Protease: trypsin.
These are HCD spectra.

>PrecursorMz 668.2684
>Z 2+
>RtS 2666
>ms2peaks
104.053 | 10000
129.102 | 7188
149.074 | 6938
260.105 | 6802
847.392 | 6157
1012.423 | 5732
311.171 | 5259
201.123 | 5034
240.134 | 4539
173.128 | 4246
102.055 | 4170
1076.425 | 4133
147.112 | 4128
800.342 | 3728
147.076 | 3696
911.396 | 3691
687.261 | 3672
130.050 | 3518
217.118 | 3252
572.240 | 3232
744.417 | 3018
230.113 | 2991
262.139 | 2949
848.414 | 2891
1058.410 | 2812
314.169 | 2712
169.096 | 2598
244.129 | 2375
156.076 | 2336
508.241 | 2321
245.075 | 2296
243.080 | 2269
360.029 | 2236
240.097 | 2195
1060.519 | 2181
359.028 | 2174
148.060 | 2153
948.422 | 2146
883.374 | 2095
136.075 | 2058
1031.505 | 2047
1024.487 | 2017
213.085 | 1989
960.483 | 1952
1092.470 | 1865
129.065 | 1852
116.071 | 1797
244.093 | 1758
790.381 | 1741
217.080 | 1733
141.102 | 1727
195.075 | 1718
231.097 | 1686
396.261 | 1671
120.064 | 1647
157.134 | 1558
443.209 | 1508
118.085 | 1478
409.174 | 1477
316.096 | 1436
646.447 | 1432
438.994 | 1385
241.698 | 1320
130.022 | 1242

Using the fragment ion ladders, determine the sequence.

The uncharged mass of the precursor at m/z 668.2684 (2+) is 1334.522 Da.

y ladder, read from the C-terminal end, beginning with water plus a proton (19.018):
y1 147.112: +128.094 = K
y2 262.139: +115.027 = D
y3 409.174: +147.035 = M(+15.99)
y4 572.240: +163.066 = Y
y5 687.261: +115.021 = D
y6 800.342: +113.081 = L/I
y8 1076.425: +276.083 = a gap consistent with E + M(+15.99)
The whole peptide (MH+) lies 259.10 above the last y ion, matching a gap consistent with C + R, or M + Q

Result: (259.10 Da)(276.083 Da)LDYM(+15.99)DK, incomplete where a mass is shown. Any L could be I.

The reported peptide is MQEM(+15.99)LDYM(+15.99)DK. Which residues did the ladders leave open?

The gap of 259.10 is MQ, calculated 259.099.
The gap of 276.083 is EM(+15.99), calculated 276.078.
Peptide mass: 1334.519 Da (calculated).

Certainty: firm
Fragment matches:
mz,ion
104.053,imm M
129.102,y(1)-H2O
260.105,b(2)
1012.423,y(8)-CH4SO
102.055,imm E
1076.425,y(8)
147.112,y(1)
800.342,y(6)
687.261,y(5)
572.240,y(4)
262.139,y(2)
1058.410,y(8)-H2O
244.129,y(2)-H2O
508.241,y(4)-CH4SO
243.080,b(2)-NH3
136.075,imm Y
409.174,y(3)